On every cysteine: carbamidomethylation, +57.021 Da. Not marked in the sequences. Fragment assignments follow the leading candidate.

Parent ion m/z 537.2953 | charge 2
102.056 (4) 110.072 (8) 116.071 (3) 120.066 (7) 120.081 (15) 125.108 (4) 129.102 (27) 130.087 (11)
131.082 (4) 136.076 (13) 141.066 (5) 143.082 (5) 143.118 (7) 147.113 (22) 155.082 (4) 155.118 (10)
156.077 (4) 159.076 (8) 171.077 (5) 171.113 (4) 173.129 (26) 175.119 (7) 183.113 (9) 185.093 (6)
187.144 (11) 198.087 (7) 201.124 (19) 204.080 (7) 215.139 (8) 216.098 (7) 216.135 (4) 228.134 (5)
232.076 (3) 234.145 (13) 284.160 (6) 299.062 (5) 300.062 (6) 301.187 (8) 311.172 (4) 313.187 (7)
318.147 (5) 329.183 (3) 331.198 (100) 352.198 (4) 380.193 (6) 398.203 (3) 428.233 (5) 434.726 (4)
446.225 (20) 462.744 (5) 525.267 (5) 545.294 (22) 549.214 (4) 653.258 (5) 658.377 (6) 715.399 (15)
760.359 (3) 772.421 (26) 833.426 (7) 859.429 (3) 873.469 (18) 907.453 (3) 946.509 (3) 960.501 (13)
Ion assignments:
- y1 +K, 147.113
- y2 +S, 234.145
- y3 +P, 331.198
- y4 +D, 446.225
- y5 +V, 545.294
- y6 +I, 658.377
- y7 +G, 715.399
- y8 +G, 772.421
- y9 +T, 873.469
- y10 +S, 960.501
- b2 +LS, 201.124
- y1-H2O, 129.102
- y1-NH3, 130.087
- y2-H2O, 216.135
- y3-H2O, 313.187
- y9-H2O(2+), 428.233
- b2-H2O, 183.113
- b3-H2O, 284.160
- b5-H2O, 398.203
- a2, 173.129
- TG-CO internal, 131.082
- TG-H2O internal, 141.066
- GI-CO internal, 143.118
- TG internal, 159.076
- GI internal, 171.113
- PS internal, 185.093
- TGG-H2O internal, 198.087
- TGG internal, 216.098
- GGI internal, 228.134
- TGGI internal, 329.183
Possible sequences:
1) LSTGGIVDPSK (confidence 0.99)
Mods: none | Theoretical neutral mass: 1072.5764 Da | Precursor error: -0.4 ppm | Explained intensity: 68% | Cleavages seen: 10 of 10 | Protein's organism: Homo sapiens | Termini: one end was not made by the enzyme | Residues whose order the peaks leave open: none

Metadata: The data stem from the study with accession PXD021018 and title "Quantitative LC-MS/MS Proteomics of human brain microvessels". The analysed material came from Homo sapiens. Recorded for this sample: material: brain microvessels; extract: tryptic peptides (FASP). Digest: trypsin. The fragmentation method was HCD, and the measurements were made on Q Exactive HF.